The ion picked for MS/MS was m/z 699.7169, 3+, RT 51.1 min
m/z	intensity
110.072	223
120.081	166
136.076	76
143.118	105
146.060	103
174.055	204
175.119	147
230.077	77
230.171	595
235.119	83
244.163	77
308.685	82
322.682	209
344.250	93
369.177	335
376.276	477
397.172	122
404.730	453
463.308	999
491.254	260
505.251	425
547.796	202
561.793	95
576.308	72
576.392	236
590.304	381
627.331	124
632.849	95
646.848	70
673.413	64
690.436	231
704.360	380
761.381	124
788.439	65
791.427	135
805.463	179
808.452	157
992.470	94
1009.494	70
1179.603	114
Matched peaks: {"y1": 376.276, "y2": 463.308, "y3": 576.392, "y4": 690.436, "y5": 805.463, "b3²⁺": 322.682, "b4": 791.427, "b5": 1009.494, "b5²⁺": 505.251, "b6²⁺": 561.793, "b7": 1179.603, "b7²⁺": 590.304, "b8²⁺": 646.848, "b9²⁺": 704.360, "b10²⁺": 761.381, "y4-NH3": 673.413, "y5-NH3": 788.439, "b3-NH3": 627.331, "b5-NH3": 992.470, "internal-DN": 230.077, "immonium F": 120.081, "tag ion": 230.171}
Matches:
  (+229.16)-REEFW(+31.99)LGLDNLSK(+229.16) 90%
Modified residues: a TMT 6/10/11-plex tag on the N-terminus, dioxidation on W5 and a TMT 6/10/11-plex tag on K13
Elemental formula: C89[13C]8H151N21[15N]2O28
Monoisotopic mass: 2096.1308 Da
Explained intensity: 65%
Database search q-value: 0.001
Protein: Tenascin (Tnc, Q80YX1)
Species: Mus musculus
Order not shown by the fragments: R1-E3

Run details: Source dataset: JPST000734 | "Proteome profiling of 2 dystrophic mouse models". Sample: Mus musculus. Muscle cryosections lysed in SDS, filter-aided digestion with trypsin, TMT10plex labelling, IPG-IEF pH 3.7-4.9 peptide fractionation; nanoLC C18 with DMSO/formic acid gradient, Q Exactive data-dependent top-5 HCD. Sample conditions: strain: C57BL/6 background; material: tibialis anterior muscle; health: mixed: healthy and Duchenne muscular dystrophy models; time: 16 weeks of age; multiplexed genotypes: wild type, mdx, mdx52 (3 mice each); fraction: IEF fraction 55. Protein cleavage by trypsin. MS instrument: Q Exactive | fragmentation: HCD.